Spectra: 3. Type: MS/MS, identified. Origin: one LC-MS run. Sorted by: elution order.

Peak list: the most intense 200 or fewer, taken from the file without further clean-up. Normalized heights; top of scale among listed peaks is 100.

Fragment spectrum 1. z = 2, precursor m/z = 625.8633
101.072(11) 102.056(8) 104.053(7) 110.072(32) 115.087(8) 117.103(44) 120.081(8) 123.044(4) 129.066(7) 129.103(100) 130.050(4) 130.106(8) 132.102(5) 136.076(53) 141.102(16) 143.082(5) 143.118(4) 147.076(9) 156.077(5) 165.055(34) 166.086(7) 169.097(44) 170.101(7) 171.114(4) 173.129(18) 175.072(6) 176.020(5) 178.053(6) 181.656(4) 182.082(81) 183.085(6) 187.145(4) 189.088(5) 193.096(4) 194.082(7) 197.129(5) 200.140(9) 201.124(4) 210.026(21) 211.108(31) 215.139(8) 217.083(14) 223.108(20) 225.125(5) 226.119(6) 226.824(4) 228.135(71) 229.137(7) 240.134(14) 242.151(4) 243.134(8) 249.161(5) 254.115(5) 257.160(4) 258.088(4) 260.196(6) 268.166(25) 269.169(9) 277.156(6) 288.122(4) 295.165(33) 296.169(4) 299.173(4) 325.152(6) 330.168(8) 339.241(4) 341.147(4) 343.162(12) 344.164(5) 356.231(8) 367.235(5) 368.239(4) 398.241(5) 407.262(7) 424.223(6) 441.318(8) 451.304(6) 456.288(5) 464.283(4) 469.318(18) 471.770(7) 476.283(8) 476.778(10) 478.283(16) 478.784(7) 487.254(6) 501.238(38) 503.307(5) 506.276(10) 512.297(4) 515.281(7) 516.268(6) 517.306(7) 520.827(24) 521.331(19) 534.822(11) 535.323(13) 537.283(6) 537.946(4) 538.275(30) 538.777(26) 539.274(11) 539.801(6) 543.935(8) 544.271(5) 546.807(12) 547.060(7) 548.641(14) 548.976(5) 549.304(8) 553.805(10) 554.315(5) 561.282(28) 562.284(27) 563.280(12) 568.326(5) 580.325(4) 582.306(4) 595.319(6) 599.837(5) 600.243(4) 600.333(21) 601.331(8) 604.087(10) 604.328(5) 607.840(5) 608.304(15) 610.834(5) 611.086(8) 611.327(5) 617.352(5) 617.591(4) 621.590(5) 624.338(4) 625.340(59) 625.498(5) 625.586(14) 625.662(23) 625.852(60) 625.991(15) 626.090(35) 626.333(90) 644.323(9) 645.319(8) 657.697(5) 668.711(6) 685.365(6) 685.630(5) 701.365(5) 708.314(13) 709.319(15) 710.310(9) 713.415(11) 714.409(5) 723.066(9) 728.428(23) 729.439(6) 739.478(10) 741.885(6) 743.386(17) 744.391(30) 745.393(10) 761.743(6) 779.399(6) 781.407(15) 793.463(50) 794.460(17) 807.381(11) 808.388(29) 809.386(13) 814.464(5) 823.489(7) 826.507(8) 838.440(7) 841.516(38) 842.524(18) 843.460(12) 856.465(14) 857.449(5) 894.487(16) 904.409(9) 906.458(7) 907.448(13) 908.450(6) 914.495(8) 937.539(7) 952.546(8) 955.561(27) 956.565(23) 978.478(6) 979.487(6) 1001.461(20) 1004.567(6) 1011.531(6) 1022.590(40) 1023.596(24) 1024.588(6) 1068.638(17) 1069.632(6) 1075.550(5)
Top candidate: VQKIKAASELY as its M+1 isotope, secure
Bonds covered: 7 of 10
Protein match: Intersectin-1 (ITSN1, Q15811)
Species: Homo sapiens
Peak identities: Imm-Q at 101.072, Imm-E at 102.056, Imm-Y at 136.076, y(1) at 182.082, y(1) isotope at 183.085, a(2) at 200.140, b(2)-NH3 at 211.108, b(2) at 228.135, b(2) isotope at 229.137, y(2)-H2O at 277.156, y(2) at 295.165, y(2) isotope at 296.169, int(SEL) at 330.168, b(3) at 356.231, a(4) at 441.318, b(4)-H2O at 451.304, b(4) at 469.318, b(9)^2+ at 478.283, b(9)^2+ isotope at 478.784, b(10)^2+ at 534.822, b(10)^2+ isotope at 535.323, b(7) at 739.478, y(7) at 781.407, b(8) at 826.507, y(8) at 894.487, b(9)-H2O at 937.539, b(9) at 955.561, b(9) isotope at 956.565, y(9)-H2O at 1004.567, y(9) at 1022.590, y(9) isotope at 1023.596, b(10) at 1068.638, b(10) isotope at 1069.632

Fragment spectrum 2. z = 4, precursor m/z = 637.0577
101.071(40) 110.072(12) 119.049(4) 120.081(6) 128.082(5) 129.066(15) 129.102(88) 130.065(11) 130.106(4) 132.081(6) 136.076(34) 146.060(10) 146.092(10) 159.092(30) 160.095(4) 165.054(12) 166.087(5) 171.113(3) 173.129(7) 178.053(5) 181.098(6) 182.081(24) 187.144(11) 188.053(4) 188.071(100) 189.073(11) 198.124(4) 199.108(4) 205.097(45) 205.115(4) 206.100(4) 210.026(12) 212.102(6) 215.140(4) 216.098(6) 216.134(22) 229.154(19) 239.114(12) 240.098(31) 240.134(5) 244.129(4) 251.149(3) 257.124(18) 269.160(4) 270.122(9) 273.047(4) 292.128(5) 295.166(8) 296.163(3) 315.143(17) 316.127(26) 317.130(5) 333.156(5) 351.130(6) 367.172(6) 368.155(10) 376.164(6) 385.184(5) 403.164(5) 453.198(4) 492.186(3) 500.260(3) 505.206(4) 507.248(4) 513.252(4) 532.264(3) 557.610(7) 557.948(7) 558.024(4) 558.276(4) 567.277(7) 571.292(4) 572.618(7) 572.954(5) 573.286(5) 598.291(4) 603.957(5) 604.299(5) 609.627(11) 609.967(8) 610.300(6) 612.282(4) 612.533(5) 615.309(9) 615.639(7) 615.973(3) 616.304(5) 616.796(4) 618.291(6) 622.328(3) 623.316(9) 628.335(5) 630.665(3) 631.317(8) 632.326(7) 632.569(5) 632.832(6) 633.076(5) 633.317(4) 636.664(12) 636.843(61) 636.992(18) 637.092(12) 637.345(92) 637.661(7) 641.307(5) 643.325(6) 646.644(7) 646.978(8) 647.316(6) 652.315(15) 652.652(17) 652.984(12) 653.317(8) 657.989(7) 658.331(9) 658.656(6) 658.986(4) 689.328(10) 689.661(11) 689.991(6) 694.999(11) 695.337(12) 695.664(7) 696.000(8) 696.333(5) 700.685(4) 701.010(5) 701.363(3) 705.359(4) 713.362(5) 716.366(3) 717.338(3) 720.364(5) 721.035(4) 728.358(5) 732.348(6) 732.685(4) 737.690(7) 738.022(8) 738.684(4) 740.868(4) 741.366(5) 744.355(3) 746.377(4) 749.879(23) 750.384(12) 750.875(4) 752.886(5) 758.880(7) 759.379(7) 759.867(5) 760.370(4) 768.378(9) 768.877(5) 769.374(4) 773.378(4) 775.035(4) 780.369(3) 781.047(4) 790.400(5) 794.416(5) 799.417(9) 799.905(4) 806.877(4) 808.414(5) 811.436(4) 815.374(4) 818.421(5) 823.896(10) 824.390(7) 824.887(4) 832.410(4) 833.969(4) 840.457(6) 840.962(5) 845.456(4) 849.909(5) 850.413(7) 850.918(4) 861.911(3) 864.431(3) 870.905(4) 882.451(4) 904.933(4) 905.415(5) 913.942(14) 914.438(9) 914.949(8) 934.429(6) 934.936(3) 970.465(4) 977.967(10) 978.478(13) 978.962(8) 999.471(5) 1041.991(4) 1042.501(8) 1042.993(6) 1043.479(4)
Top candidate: SKC(+57.02)EIKVAM(+15.99)SKEQYQQQQQW as its M+2 isotope, secure
Bonds covered: 14 of 19
Protein match: Heterogeneous nuclear ribonucleoprotein D0 (HNRNPD, Q14103)
Species: Homo sapiens
Peak identities: Imm-Q at 101.071, Imm-Y at 136.076, Imm-W at 159.092, Imm-W isotope at 160.095, b(2)-H2O at 198.124, b(2)-NH3 at 199.108, y(1) at 205.097, y(1) isotope at 206.100, b(2) at 216.134, y(2)-H2O at 315.143, y(2)-NH3 at 316.127, y(2)-NH3 isotope at 317.130, y(2) at 333.156, b(3) at 376.164, int(QQQ) at 385.184, int(C(+57.02)EI) at 403.164, b(4) at 505.206, b(9)^2+ at 532.264, b(10)-NH3^2+ at 567.277, b(15)^3+ at 609.627, b(15)^3+ isotope at 609.967, b(15)^3+ 2nd isotope at 610.300, b(5) at 618.291, b(11)-NH3^2+ at 631.317, b(16)^3+ at 652.315, b(16)^3+ isotope at 652.652, b(16)^3+ 2nd isotope at 652.984, b(16)^3+ 3rd isotope at 653.317, b(17)^3+ at 694.999, b(17)^3+ isotope at 695.337, y(5) at 717.338, b(18)^3+ at 737.690, b(18)^3+ isotope at 738.022, b(6) at 746.377, b(13)-H2O^2+ at 759.379, b(13)-NH3^2+ at 759.867, b(13)-NH3^2+ isotope at 760.370, b(13)^2+ at 768.378, b(13)^2+ isotope at 768.877, b(13)^2+ 2nd isotope at 769.374, b(19)^3+ at 780.369, b(7) at 845.456, b(14)^2+ at 849.909, b(14)^2+ isotope at 850.413, b(14)^2+ 2nd isotope at 850.918, b(15)-H2O^2+ at 904.933, b(15)-NH3^2+ at 905.415, b(15)^2+ at 913.942, b(15)^2+ isotope at 914.438, b(16)^2+ at 977.967, b(17)^2+ at 1041.991, b(17)^2+ isotope at 1042.501, b(17)^2+ 2nd isotope at 1042.993

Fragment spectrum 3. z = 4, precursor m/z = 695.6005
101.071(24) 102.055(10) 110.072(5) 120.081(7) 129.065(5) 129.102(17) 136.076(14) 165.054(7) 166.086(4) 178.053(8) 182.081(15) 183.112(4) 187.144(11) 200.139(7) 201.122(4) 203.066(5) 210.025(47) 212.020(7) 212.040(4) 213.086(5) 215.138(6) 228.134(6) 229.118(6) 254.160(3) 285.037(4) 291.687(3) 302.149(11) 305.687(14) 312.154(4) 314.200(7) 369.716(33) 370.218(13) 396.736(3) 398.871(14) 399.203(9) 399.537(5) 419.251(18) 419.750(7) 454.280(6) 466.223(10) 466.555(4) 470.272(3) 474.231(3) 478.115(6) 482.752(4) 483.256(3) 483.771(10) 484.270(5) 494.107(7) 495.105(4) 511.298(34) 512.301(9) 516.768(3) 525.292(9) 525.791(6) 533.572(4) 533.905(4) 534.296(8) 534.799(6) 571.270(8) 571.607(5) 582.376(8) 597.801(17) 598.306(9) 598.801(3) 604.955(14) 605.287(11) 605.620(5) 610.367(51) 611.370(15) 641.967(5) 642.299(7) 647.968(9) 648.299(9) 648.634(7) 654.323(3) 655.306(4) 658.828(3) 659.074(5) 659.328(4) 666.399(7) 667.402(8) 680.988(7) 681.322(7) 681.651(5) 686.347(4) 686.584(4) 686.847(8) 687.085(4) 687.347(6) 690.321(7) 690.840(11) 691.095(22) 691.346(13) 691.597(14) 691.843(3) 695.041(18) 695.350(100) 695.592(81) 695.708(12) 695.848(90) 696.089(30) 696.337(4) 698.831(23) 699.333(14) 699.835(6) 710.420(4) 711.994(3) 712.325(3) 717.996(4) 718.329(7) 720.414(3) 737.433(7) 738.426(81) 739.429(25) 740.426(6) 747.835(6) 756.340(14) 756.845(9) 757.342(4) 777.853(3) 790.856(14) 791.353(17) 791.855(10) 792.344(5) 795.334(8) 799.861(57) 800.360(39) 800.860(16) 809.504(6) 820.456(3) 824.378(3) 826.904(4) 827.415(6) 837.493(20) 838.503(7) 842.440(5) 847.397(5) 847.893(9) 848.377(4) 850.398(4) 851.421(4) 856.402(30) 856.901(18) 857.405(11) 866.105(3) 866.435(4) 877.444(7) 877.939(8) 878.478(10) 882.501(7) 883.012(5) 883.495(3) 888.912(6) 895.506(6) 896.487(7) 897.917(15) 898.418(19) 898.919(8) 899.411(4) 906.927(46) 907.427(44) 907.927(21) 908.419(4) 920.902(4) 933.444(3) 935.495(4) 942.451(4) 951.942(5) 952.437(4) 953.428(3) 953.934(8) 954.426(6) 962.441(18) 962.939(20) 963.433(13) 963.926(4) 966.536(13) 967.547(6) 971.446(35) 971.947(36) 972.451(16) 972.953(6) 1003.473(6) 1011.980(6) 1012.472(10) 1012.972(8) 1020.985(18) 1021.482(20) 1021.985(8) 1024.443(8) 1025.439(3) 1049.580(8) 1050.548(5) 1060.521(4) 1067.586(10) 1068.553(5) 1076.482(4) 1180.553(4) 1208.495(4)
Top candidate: RPSIGVQVETISDSDTENRSRREF as its M+1 isotope, secure
Bonds covered: 14 of 23
Protein match: Disks large-associated protein 3 (DLGAP3, O95886)
Species: Homo sapiens
Peak identities: Imm-Q at 101.071, Imm-E at 102.055, Imm-F at 120.081, y(1) at 166.086, int(SI-H2O) at 183.112, int(TI-CO) at 187.144, int(VQ-CO) at 200.139, int(SI) at 201.122, int(SD) at 203.066, int(TI) at 215.138, int(VQ) at 228.134, int(VE) at 229.118, b(2) at 254.160, b(6)^2+ at 305.687, b(7)^2+ at 369.716, b(7)^2+ isotope at 370.218, y(9)^3+ at 398.871, y(9)^3+ isotope at 399.203, y(9)^3+ 2nd isotope at 399.537, b(8)^2+ at 419.251, b(8)^2+ isotope at 419.750, b(4) at 454.280, y(11)^3+ at 466.223, y(11)^3+ isotope at 466.555, y(7)^2+ at 482.752, y(7)^2+ isotope at 483.256, b(9)^2+ at 483.771, b(9)^2+ isotope at 484.270, b(5) at 511.298, b(5) isotope at 512.301, b(10)-H2O^2+ at 525.292, b(10)-H2O^2+ isotope at 525.791, y(13)^3+ at 533.572, y(13)^3+ isotope at 533.905, b(10)^2+ at 534.296, b(10)^2+ isotope at 534.799, y(14)^3+ at 571.270, y(14)^3+ isotope at 571.607, a(6) at 582.376, y(9)^2+ at 597.801, y(9)^2+ isotope at 598.306, y(15)^3+ at 604.955, y(15)^3+ isotope at 605.287, y(15)^3+ 2nd isotope at 605.620, b(6) at 610.367, b(6) isotope at 611.370, y(16)^3+ at 647.968, y(16)^3+ isotope at 648.299, y(16)^3+ 2nd isotope at 648.634, y(17)^3+ at 680.988, y(17)^3+ isotope at 681.322, y(17)^3+ 2nd isotope at 681.651, y(11)-NH3^2+ at 690.321, prec-H2O^4+ at 690.840, prec-NH3^4+ at 691.095, prec-NH3^4+ isotope at 691.346, prec-NH3^4+ 2nd isotope at 691.597, prec-NH3^4+ 3rd isotope at 691.843, prec^4+ at 695.350, y(11)^2+ at 698.831, y(11)^2+ isotope at 699.333, y(11)^2+ 2nd isotope at 699.835, b(7)-H2O at 720.414, b(7) at 738.426, b(7) isotope at 739.429, b(7) 2nd isotope at 740.426, y(12)-NH3^2+ at 747.835, y(12)^2+ at 756.340, y(12)^2+ isotope at 756.845, y(12)^2+ 2nd isotope at 757.342, y(13)-H2O^2+ at 790.856, y(13)-NH3^2+ at 791.353, y(13)-NH3^2+ isotope at 791.855, y(13)^2+ at 799.861, y(13)^2+ isotope at 800.360, y(13)^2+ 2nd isotope at 800.860, a(8) at 809.504, b(8) at 837.493, b(8) isotope at 838.503, y(14)-H2O^2+ at 847.397, y(14)-NH3^2+ at 847.893, y(14)^2+ at 856.402, y(14)^2+ isotope at 856.901, y(14)^2+ 2nd isotope at 857.405, y(15)-H2O^2+ at 897.917, y(15)-NH3^2+ at 898.418, y(15)-NH3^2+ isotope at 898.919, y(15)^2+ at 906.927, y(15)^2+ isotope at 907.427, y(15)^2+ 2nd isotope at 907.927, y(16)-H2O^2+ at 962.441, y(16)-H2O^2+ isotope at 962.939, y(16)-H2O^2+ 2nd isotope at 963.433, y(16)-H2O^2+ 3rd isotope at 963.926, b(9) at 966.536, b(9) isotope at 967.547, y(16)^2+ at 971.446, y(16)^2+ isotope at 971.947, y(16)^2+ 2nd isotope at 972.451, y(16)^2+ 3rd isotope at 972.953, y(17)-H2O^2+ at 1011.980, y(17)-NH3^2+ at 1012.472, y(17)-NH3^2+ isotope at 1012.972, y(17)^2+ at 1020.985, y(17)^2+ isotope at 1021.482, y(17)^2+ 2nd isotope at 1021.985, b(10)-H2O at 1049.580, b(10)-NH3 at 1050.548, b(10) at 1067.586

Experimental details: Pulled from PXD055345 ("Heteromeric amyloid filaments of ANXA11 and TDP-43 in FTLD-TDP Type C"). The sample derives from Homo sapiens. Conditions of this sample: material: prefrontal cortex, sarkosyl-insoluble filament extract; clinical group: FTLD-TDP type C; extract: sarkosyl-insoluble, chymotrypsin digest; fraction: 3. Proteins were proteolysed with chymotrypsin. Spectra were recorded on Q Exactive Plus using HCD fragmentation.